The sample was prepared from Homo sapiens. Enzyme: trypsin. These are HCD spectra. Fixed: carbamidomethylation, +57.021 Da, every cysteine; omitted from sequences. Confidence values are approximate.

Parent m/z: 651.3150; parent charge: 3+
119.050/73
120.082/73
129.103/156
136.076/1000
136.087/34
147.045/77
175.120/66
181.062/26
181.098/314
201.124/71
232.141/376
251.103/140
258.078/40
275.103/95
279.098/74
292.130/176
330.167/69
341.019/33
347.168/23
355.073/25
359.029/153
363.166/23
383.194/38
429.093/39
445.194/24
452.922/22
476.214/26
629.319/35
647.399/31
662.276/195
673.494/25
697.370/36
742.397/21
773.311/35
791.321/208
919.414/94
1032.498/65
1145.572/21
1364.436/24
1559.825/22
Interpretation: YQADITDLLKEGEEDGR
Estimated probability: 0.99
Close rivals: n/a
Calculated monoisotopic mass: 1950.9171 Da
Mass error: +3.1 ppm
Intensity explained: 61%
Protein's organism: Homo sapiens
Order taken from the database: Y1-Q2, D4-D7, G12-E13
Marked peaks:
119.050/73 <none>
120.082/73 <none>
129.103/156 <none>
136.076/1000 <immonium Y>
136.087/34 <none>
147.045/77 <none>
175.120/66 <y1>
181.062/26 <none>
181.098/314 <none>
201.124/71 <none>
232.141/376 <y2>
251.103/140 <none>
258.078/40 <none>
275.103/95 <b2-17>
279.098/74 <none>
292.130/176 <b2>
330.167/69 <internal-DIT>
341.019/33 <none>
347.168/23 <y3>
355.073/25 <none>
359.029/153 <none>
363.166/23 <b3>
383.194/38 <none>
429.093/39 <none>
445.194/24 <internal-DITD>
452.922/22 <none>
476.214/26 <y4>
629.319/35 <none>
647.399/31 <none>
662.276/195 <y6>
673.494/25 <none>
697.370/36 <none>
742.397/21 <none>
773.311/35 <y7-18>
791.321/208 <y7>
919.414/94 <y8>
1032.498/65 <y9>
1145.572/21 <y10>
1364.436/24 <none>
1559.825/22 <none>